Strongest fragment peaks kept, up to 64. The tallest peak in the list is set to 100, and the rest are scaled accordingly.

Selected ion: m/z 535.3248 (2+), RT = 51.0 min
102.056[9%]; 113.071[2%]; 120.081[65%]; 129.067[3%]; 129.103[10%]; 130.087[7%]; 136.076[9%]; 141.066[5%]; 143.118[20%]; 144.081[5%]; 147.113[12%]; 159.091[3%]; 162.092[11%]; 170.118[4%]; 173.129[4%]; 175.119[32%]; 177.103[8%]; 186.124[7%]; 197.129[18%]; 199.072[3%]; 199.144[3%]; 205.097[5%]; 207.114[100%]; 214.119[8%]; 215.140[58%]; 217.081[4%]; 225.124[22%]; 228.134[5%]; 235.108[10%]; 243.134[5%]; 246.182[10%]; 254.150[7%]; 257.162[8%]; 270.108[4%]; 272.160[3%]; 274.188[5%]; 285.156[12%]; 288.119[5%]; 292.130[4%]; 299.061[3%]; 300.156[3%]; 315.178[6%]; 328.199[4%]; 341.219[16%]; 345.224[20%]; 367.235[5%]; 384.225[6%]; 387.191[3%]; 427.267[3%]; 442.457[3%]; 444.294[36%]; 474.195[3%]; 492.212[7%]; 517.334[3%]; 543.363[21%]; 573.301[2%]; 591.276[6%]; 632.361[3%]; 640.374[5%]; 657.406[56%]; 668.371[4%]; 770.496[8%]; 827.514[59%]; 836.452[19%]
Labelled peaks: 827.51 -> y8; 215.14 -> a2; 657.41 -> y6; 444.29 -> y4; 175.12 -> y1; 225.12 -> b2-H2O; 543.36 -> y5; 345.22 -> y3; 285.16 -> GLN internal; 102.06 -> a1; 770.50 -> y7; 214.12 -> NV internal; 257.16 -> y2-NH3; 186.12 -> NV-CO internal; 384.23 -> GLNV internal; 274.19 -> y2; 228.13 -> LN internal; 640.37 -> y6-NH3; 243.13 -> b2; 328.20 -> y3-NH3; 427.27 -> y4-NH3; 272.16 -> a3; 199.14 -> VV internal; 300.16 -> b3
Assignment: ELGLNVVAVR
Probability: 99%
Molecular formula: C47H84N14O14
Precursor error: +5.5 ppm
Explained intensity: 49%
Cleavages seen: 8 of 9
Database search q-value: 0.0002
Precursor neutral mass: 1068.635 Da
Residues whose order the peaks leave open: E1-L2
Another precursor seems to contribute: SFGFDTAVVK (2+, m/z 535.78): 147.11 -> y1; 235.11 -> b2; 246.18 -> y2; 292.13 -> b3; 517.33 -> y5; 632.36 -> y6; 836.45 -> y8

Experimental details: The sample: organism: Treponema sp. T19; material: cell pellet. Digest: trypsin. Tandem mass spectra were obtained on Q Exactive.